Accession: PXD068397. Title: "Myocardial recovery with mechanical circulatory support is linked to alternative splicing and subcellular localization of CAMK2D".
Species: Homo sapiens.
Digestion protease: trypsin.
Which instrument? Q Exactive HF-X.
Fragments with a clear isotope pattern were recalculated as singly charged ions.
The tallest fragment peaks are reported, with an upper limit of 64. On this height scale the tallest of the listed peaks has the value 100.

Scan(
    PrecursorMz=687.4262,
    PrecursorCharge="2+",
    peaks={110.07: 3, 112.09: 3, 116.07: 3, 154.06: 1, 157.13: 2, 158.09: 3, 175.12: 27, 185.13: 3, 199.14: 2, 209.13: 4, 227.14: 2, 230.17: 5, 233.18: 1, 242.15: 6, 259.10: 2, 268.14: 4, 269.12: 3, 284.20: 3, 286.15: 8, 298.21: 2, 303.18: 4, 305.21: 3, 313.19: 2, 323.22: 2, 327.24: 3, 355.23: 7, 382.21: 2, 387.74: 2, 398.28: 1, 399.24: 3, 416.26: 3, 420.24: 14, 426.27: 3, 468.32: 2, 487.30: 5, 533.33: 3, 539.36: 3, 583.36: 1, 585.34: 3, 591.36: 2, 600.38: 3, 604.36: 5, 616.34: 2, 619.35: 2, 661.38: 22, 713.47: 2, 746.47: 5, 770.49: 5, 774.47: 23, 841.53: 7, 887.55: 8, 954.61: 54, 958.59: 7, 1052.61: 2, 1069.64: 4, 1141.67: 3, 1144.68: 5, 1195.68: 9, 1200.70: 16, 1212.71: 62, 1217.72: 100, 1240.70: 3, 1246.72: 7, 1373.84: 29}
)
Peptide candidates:
#1 [TMTpro]-DLAGIIAIQR (confidence 99%)
Mods: a TMTpro tag on the N-terminus
Formula: C55[13C]7H109N15[15N]2O17
Theoretical neutral mass: 1372.8363 Da
Share of listed intensity explained: 50%
Bonds covered: 9 of 9
Protein match: Spectrin beta chain, erythrocytic (SPTB, P11277)
Position in protein: 986-995
Protein's organism: Homo sapiens
Measured neutral mass: 1372.838 Da
Order not fixed by the main ion series: none
Fragment matches:
| m/z | ion |
|---|---|
| 175.12 | y1+ |
| 303.18 | y2+ |
| 416.26 | y3+ |
| 487.30 | y4+ |
| 600.38 | y5+ |
| 713.47 | y6+ |
| 770.49 | y7+ |
| 841.53 | y8+ |
| 954.61 | y9+ |
| 420.24 | b1+ |
| 533.33 | b2+ |
| 604.36 | b3+ |
| 661.38 | b4+ |
| 774.47 | b5+ |
| 887.55 | b6+ |
| 958.59 | b7+ |
| 158.09 | y1-NH3+ |
| 286.15 | y2-NH3+ |
| 399.24 | y3-NH3+ |
| 583.36 | y5-NH3+ |
| 746.47 | a5+ |
| 1373.84 | parent+ |
| 242.15 | internal LAG |
| 284.20 | internal GII |
| 298.21 | internal IIA |
| 313.19 | internal AIQ |
| 355.23 | internal LAGI |
| 426.27 | internal IAIQ |
| 112.09 | imm R-NH3 |
| 305.21 | intact tag |